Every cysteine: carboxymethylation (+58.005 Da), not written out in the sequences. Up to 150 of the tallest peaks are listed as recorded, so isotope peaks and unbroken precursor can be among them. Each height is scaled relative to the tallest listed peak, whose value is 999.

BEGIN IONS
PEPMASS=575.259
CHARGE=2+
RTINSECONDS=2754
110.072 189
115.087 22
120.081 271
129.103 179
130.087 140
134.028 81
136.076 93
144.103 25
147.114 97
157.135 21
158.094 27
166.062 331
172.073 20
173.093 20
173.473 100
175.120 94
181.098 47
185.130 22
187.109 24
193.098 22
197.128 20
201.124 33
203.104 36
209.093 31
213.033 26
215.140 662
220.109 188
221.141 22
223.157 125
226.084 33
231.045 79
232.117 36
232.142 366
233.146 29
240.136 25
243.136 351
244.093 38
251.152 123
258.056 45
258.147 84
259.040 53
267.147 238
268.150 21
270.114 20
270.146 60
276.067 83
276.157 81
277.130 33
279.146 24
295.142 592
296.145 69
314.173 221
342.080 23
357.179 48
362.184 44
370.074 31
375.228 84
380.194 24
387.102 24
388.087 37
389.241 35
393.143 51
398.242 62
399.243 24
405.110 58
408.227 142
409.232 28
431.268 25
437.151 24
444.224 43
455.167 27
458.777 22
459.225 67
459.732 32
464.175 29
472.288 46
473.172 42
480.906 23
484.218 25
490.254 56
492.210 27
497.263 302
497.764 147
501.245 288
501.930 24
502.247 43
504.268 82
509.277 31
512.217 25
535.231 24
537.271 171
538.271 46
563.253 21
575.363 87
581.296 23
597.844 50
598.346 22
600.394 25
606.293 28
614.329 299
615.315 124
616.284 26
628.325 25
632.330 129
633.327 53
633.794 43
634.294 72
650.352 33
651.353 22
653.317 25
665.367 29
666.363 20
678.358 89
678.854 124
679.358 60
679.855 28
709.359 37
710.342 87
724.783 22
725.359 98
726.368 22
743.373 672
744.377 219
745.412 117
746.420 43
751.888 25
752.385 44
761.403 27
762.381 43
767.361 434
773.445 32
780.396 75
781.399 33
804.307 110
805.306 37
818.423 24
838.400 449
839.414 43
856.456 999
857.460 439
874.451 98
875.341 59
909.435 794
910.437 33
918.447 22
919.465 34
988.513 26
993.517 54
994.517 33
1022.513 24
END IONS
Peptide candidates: {"CNELQDIEK": 0.99}
Mods: only the fixed ones
Intensity explained: 10%
Cleavages seen: 7 of 8
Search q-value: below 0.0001
Neutral mass: 1148.503 Da
Residues the ladder does not order: C1-N2
Ion assignments: y1-H2O at 129.103, y1-NH3 at 130.087, y5 at 632.330, y6 at 745.412, y7 at 874.451, y1 at 147.114, y2-H2O at 258.147, b2 at 276.067, y4 at 504.268, a1 at 134.028, y2 at 276.157, b3 at 405.110, b2-NH3 at 259.040, b2-H2O at 258.056, y6 iso1 at 746.420, b3-NH3 at 388.087, y3 at 389.241, b3-H2O at 387.102

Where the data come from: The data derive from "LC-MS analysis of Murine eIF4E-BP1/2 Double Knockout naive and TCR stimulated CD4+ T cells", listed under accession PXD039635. Organism: Mus musculus. Proteomes of naive CD4+ T cells from eIF4E-BP1/2 double knockout and wild type mice are compared before and after 48 h TCR stimulation. The design tests the effect of loss of the eIF4E-binding proteins and of T cell stimulation. Sample conditions: material: CD4+ T cells. Digested with trypsin. Instrument: Orbitrap Fusion.